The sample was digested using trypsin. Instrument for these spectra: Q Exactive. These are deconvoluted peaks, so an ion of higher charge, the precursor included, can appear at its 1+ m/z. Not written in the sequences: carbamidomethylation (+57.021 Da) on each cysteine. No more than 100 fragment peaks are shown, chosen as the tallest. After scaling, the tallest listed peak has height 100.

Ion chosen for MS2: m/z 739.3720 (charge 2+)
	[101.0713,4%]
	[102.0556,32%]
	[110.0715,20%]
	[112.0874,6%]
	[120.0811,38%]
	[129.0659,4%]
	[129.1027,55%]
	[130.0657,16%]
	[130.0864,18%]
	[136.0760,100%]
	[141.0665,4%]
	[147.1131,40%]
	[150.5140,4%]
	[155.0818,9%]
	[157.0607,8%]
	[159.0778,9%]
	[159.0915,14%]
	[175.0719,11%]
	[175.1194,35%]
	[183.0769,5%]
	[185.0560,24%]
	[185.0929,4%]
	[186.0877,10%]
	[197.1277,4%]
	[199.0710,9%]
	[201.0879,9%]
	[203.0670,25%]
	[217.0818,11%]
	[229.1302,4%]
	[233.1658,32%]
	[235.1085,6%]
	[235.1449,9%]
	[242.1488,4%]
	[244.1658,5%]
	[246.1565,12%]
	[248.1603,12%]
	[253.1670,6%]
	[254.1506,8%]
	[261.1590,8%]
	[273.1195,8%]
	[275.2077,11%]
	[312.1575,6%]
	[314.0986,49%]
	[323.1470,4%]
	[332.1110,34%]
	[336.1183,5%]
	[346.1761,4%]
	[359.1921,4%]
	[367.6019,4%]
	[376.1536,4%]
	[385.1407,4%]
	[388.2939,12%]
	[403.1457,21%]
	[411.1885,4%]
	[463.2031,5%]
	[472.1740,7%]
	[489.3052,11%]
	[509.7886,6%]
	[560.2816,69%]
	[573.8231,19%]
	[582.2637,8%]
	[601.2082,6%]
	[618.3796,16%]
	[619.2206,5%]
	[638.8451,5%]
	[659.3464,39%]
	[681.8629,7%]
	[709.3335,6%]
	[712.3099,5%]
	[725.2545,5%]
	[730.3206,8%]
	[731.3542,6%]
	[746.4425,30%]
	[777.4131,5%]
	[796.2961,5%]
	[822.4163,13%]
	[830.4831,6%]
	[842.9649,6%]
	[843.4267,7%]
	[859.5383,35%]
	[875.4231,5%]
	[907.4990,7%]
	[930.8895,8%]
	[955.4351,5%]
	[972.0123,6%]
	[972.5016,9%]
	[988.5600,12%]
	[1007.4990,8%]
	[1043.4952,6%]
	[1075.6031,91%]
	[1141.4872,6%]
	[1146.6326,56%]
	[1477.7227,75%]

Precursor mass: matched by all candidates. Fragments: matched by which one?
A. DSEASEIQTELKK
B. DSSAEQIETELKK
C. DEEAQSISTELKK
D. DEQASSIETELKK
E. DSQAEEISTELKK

Option A. b and y ions with a match: 15 for A, 7 for B, 5 for C, 5 for D and 6 for E.

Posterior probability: 99%
Fragment matches:
| m/z | ion |
|---|---|
| 101.0713 | immonium Q |
| 102.0556 | immonium E |
| 129.1027 | y1-18 |
| 130.0864 | y1-17 |
| 147.1131 | y1 |
| 175.0719 | a2 |
| 185.0560 | b2-18 |
| 203.0670 | b2 |
| 275.2077 | y2 |
| 314.0986 | b3-18 |
| 332.1110 | b3 |
| 385.1407 | b4-18 |
| 388.2939 | y3 |
| 403.1457 | b4 |
| 472.1740 | b5-18 |
| 573.8231 | y10^2 |
| 601.2082 | b6-18 |
| 618.3796 | y5 |
| 619.2206 | b6 |
| 681.8629 | y12^2 |
| 746.4425 | y6 |
| 859.5383 | y7 |
| 988.5600 | y8 |
| 1075.6031 | y9 |
| 1146.6326 | y10 |